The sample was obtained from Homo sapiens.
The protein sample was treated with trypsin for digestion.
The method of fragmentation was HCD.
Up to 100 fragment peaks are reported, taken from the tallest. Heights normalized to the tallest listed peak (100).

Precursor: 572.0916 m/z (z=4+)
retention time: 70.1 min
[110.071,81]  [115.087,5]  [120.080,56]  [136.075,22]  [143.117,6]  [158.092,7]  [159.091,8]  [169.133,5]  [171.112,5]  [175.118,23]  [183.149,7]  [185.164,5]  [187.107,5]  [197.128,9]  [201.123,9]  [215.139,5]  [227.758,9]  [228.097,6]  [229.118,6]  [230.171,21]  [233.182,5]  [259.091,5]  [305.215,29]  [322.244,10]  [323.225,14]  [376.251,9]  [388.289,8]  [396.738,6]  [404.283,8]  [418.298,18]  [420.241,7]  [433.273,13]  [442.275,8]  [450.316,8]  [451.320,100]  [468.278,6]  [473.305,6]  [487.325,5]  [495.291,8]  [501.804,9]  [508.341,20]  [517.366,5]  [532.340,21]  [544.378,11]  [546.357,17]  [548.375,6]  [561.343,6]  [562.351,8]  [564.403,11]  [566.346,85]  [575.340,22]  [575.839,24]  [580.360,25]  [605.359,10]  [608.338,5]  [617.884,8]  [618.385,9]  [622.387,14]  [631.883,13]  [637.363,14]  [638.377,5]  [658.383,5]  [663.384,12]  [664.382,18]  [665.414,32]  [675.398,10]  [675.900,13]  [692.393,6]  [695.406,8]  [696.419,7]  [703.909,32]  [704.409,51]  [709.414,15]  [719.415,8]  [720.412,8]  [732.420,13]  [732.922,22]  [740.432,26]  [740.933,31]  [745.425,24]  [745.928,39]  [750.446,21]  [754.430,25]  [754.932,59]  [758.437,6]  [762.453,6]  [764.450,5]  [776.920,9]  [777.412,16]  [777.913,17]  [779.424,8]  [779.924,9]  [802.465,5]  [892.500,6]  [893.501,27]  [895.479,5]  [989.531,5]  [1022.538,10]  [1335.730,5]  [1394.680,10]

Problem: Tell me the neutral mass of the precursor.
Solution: 2284.337 Da, i.e. (m/z − 1.00728) × 4.

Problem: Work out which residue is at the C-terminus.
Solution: Lysine (K).

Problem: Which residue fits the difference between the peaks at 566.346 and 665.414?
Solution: That is a gap of 99.068, so it matches valine (V) (residue mass 99.068).

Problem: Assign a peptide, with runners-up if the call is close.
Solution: (+304.21)-YAPRPIFISGTIVDK(+304.21) - very high, 99%

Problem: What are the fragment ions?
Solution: 120.080: Imm-F | 136.075: Imm-Y | 305.215: cleaved tag | 396.738: b4++ | 451.320: y1 | 468.278: b1 | 501.804: b6++ | 566.346: y2 | 575.340: b7++ | 575.839: b7++ isotope | 631.883: b8++ | 665.414: y3 | 675.398: b9++ | 675.900: b9++ isotope | 703.909: b10++ | 704.409: b10++ isotope | 745.425: b11-H2O++ | 745.928: b11-H2O++ isotope | 754.430: b11++ | 762.453: precursor+++ | 802.465: b12-NH3++

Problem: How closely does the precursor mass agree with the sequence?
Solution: That is an error of -2.9 ppm, since the calculated m/z is 572.0933.